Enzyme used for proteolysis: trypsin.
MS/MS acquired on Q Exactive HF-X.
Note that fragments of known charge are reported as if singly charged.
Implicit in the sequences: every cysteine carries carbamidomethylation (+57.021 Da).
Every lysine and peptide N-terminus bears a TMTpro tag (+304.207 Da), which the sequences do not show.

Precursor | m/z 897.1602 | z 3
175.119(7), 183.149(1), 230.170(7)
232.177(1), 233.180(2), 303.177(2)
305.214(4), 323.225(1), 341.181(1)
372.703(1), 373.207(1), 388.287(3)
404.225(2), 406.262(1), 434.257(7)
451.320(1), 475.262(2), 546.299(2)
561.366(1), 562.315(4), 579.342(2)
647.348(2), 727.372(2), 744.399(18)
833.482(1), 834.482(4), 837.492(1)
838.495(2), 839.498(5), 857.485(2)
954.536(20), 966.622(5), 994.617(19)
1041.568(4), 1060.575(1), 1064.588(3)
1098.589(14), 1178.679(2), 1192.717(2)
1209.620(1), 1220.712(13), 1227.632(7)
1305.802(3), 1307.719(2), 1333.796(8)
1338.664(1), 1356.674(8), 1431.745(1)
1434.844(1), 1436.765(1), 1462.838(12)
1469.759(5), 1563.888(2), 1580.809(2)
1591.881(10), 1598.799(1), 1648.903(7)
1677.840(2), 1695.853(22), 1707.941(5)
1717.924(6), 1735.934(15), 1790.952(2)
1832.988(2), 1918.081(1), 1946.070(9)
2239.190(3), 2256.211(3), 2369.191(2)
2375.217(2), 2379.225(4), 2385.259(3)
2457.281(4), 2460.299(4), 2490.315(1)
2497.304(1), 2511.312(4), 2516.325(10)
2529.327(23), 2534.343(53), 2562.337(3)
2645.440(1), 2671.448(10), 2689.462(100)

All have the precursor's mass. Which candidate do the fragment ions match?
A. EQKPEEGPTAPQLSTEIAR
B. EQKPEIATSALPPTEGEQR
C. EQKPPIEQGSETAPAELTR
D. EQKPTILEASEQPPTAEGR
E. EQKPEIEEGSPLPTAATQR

E, which is EQKPEIEEGSPLPTAATQR.

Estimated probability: 99%
Ions assigned:
m/z 175.119: y1
m/z 303.177: y2
m/z 404.225: y3
m/z 475.262: y4
m/z 546.299: y5
m/z 647.348: y6
m/z 744.399: y7
m/z 372.703: y7++
m/z 857.485: y8
m/z 954.536: y9
m/z 1041.568: y10
m/z 1098.589: y11
m/z 1227.632: y12
m/z 1356.674: y13
m/z 1469.759: y14
m/z 1598.799: y15
m/z 1695.853: y16
m/z 1064.588: y17++
m/z 2256.211: y18
m/z 434.257: b1
m/z 562.315: b2
m/z 994.617: b3
m/z 1220.712: b5
m/z 1333.796: b6
m/z 1462.838: b7
m/z 1591.881: b8
m/z 1648.903: b9
m/z 1735.934: b10
m/z 1832.988: b11
m/z 1946.070: b12
m/z 727.372: y7-NH3
m/z 1209.620: y12-H2O
m/z 1338.664: y13-H2O
m/z 1677.840: y16-H2O
m/z 2239.190: y18-NH3
m/z 1717.924: b10-H2O
m/z 406.262: a1
m/z 966.622: a3
m/z 1192.717: a5
m/z 1305.802: a6
m/z 1434.844: a7
m/z 1563.888: a8
m/z 1707.941: a10
m/z 1918.081: a12
m/z 2689.462: parent
m/z 341.181: int. PTAA
m/z 561.366: int. QK
m/z 305.214: cleaved tag